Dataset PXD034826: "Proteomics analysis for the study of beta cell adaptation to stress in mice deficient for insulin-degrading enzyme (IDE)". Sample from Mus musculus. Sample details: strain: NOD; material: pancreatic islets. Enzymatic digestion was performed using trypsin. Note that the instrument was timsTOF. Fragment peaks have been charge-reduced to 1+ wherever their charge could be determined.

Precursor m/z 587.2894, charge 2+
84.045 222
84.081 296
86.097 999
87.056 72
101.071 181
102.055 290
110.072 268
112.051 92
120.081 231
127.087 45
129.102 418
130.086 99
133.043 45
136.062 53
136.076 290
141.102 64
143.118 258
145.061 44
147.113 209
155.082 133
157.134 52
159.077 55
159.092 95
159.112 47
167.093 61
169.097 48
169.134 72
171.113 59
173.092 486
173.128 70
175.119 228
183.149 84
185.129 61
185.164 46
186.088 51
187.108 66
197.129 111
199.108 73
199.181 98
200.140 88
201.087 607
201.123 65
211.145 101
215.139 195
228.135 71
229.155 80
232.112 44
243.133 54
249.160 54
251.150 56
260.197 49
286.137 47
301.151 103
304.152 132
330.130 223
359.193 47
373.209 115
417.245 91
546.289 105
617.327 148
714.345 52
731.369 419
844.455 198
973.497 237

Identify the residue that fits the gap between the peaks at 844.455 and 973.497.
The residue mass of glutamate (E) is 129.043, which matches the gap of 129.042.

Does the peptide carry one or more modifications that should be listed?
No, there is none to report.

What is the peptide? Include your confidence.
AEEINAEIER
Probability: 99%

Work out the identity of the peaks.
imm(E-H2O)	84.045
imm(L/I)	86.097
imm(N)	87.056
imm(E)	102.055
a2	173.092
y1	175.119
b2	201.087
b3	330.130
y3	417.245
y4	546.289
y5	617.327
y6-NH3	714.345
y6	731.369
y7	844.455
y8	973.497